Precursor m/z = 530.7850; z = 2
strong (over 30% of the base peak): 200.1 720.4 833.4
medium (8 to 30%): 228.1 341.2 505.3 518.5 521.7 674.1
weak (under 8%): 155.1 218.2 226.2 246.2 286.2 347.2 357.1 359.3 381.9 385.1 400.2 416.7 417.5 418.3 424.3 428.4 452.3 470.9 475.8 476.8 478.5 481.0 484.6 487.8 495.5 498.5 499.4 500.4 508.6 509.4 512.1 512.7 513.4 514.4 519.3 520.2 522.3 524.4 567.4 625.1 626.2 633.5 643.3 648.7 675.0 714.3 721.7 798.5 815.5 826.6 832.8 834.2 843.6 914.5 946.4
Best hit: (cam)-GILSQSAEAK
Match probability: 75%
Alternative assignments: none in contention
Observed mass: 1059.555 Da
Peak annotations: 200.1 = a2, 218.2 = y2, 228.1 = b2, 341.2 = b3, 347.2 = y3, 418.3 = y4, 428.4 = b4, 505.3 = y5, 521.7 = p-H2O 2+, 633.5 = y6, 643.3 = b6, 714.3 = b7, 720.4 = y7, 833.4 = y8, 843.6 = b8, 914.5 = b9, 946.4 = y9

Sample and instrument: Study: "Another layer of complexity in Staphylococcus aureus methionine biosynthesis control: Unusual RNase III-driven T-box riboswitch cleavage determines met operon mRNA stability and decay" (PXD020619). This one is from Staphylococcus aureus subsp. aureus str. Newman. Experimental condition: strain: Newman; material: cells; medium: chemically defined medium without methionine; treatment: methionine addition after methionine deprivation; dose: 10 mM methionine; time: 60 min after methionine addition; method: Orbitrap Elite, label-free. Digestion of the proteins employed trypsin. Fragment ions were generated by CID. Low-resolution MS/MS; allow 0.5 m/z on fragment masses.